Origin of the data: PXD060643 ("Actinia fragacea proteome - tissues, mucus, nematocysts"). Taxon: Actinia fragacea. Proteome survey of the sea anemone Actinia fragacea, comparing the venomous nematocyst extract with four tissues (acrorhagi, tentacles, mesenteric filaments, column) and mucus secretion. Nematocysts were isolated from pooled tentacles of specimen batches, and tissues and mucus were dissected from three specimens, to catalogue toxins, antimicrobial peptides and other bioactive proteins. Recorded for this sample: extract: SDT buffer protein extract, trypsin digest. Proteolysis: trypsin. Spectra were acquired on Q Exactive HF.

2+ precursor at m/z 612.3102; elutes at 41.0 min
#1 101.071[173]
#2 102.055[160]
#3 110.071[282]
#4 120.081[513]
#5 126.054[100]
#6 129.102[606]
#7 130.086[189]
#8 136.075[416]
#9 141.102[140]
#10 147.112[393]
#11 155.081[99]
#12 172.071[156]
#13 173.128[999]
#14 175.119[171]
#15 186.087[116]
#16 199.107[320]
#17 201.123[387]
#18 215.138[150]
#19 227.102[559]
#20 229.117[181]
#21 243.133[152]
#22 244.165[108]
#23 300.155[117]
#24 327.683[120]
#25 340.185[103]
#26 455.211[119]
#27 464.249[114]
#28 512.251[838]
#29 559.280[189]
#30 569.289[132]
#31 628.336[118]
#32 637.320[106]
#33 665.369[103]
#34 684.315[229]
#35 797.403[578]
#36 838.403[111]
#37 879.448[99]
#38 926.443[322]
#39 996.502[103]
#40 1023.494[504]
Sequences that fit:
  TVPEIDTSSFK: 0.99
Modified residues: none; Chemical formula: C54H86N12O20; Calculated mass: 1222.6081 Da; Mass error: -1.9 ppm; Intensity explained: 73%; Backbone bonds with an ion: 6 of 10; From protein: Isochorismatase domain-containing protein 2-like (LOC116298795, A0A6P8ID43); Location: 72-82; Precursor neutral mass: 1222.606 Da
Interpreted peaks:
173.13: a2
512.25: y9 2+
129.10: y1-H2O
797.40: y7
227.10: internal PE
120.08: imm. F
1023.49: y9
147.11: y1
201.12: b2
926.44: y8
199.11: internal PE-CO
684.32: y6
130.09: y1-NH3
229.12: internal ID
102.06: imm. E
243.13: internal EI
215.14: internal EI-CO
569.29: y5
455.21: y8-NH3 2+
637.32: b6-H2O
340.19: internal PEI